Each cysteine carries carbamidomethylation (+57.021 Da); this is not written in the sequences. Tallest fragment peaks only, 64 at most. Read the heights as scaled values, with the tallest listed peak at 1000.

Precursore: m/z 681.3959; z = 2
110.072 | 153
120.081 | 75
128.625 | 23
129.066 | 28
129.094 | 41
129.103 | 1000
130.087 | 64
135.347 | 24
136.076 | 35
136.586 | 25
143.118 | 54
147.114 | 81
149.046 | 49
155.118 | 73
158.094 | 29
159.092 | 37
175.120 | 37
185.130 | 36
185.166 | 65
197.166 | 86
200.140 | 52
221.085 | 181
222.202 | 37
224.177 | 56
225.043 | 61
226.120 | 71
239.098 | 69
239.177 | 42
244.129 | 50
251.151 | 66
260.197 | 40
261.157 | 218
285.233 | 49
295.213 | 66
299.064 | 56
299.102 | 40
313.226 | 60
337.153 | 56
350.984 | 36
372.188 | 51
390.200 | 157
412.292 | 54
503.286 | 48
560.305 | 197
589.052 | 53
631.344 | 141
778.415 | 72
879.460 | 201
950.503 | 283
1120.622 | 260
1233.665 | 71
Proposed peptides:
1. KLAVATFAGIENK: 0.99
Mods: none | Molecular formula: C62H104N16O18 | Bonds covered: 11 of 12 | Species: Homo sapiens | Precursor neutral mass: 1360.777 Da | Residues the ladder does not order: K1-L2
Interpreted peaks: 129.103 [y1-H2O], 950.503 [y9], 1120.622 [y11], 261.157 [y2], 879.460 [y8], 560.305 [y5], 390.200 [y3], 631.344 [y6], 147.114 [y1], 120.081 [imm F], 778.415 [y7], 295.213 [b3-H2O], 130.087 [y1-NH3], 313.226 [b3], 224.177 [b2-H2O], 412.292 [b4], 372.188 [y3-H2O], 244.129 [y2-NH3], 285.233 [a3], 503.286 [y4], 185.130 [int. LA], 129.066 [int. AG]

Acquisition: organism=Homo sapiens. Which fragmentation method? HCD.